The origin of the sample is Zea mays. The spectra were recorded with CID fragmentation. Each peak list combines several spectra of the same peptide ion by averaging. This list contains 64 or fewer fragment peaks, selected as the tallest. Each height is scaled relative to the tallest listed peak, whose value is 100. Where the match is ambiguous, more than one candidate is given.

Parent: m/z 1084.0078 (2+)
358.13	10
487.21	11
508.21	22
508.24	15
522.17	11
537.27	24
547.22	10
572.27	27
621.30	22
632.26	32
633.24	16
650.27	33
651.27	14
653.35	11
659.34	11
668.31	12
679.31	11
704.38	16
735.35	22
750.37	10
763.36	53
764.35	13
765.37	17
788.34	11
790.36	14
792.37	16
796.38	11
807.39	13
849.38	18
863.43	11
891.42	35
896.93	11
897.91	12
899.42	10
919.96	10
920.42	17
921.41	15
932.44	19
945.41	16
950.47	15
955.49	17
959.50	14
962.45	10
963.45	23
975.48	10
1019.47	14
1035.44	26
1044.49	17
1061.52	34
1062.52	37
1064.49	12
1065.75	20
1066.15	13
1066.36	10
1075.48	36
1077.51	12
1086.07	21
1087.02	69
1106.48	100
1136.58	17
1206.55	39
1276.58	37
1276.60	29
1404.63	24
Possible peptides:
* DSGLNYLQAVADANNLSMDR	99%
Modifications: none
Formula: C89H143N27O34S
Calculated monoisotopic mass: 2166.0011 Da
Intensity explained: 51%
Residues whose order the peaks leave open: D1-L4, S17-R20
Matched peaks: 487.21 [b5] | 508.21 [y4] | 621.30 [y5] | 632.26 [b6-H2O] | 633.24 [b6-NH3] | 650.27 [b6] | 735.35 [y6] | 750.37 [y14-H2O++] | 763.36 [b7] | 764.35 [b7 iso1] | 849.38 [y7] | 863.43 [a8] | 891.42 [b8] | 897.91 [y16++] | 920.42 [y8] | 921.41 [y8 iso1] | 945.41 [b9-NH3] | 962.45 [b9] | 1035.44 [y9] | 1044.49 [b10-NH3] | 1061.52 [b10] | 1062.52 [b10 iso1] | 1075.48 [precursor-NH3++] | 1106.48 [y10] | 1276.60 [y12] | 1404.63 [y13]